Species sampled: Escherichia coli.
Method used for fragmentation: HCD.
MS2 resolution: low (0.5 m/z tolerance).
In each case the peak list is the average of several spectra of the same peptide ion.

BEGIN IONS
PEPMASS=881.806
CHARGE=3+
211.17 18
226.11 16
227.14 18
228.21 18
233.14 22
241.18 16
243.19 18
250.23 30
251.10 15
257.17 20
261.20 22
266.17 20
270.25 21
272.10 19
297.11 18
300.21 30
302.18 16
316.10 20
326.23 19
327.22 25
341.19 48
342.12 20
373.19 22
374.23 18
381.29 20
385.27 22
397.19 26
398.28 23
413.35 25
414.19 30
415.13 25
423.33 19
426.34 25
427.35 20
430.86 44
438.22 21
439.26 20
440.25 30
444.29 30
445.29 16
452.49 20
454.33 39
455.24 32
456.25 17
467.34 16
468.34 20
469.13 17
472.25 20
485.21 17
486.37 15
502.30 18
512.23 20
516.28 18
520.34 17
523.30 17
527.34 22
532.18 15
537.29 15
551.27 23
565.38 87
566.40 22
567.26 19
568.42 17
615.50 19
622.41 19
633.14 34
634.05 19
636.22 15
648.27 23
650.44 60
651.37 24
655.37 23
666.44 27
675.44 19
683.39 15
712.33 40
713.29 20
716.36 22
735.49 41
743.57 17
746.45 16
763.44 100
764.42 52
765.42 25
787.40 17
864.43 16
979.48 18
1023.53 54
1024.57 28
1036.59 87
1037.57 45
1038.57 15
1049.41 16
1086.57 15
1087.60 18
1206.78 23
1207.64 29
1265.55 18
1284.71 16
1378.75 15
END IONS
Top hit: VPENPIIPYIEGDGIGVDVTPAML[Label:13C(6)]K - 99%
Mods: a heavy SILAC label on L24; Monoisotopic mass: 2642.3973 Da; Bonds covered: 16 of 24
Peak assignments: y2 266.17 | y3 397.19 | y4 468.34 | y5 565.38 | y6 666.44 | y9 979.48 | y10 1036.59 | y12 1206.78 | y14 1378.75 | b3 326.23 | b4 440.25 | b5 537.29 | b6 650.44 | b7 763.44 | b8^2 430.86 | b9 1023.53 | b7-NH3 746.45 | a6 622.41 | a7 735.49 | y5 isotope 566.40 | b6 isotope 651.37 | b7 isotope 764.42 | b9 isotope 1024.57 | y10 isotope 1037.57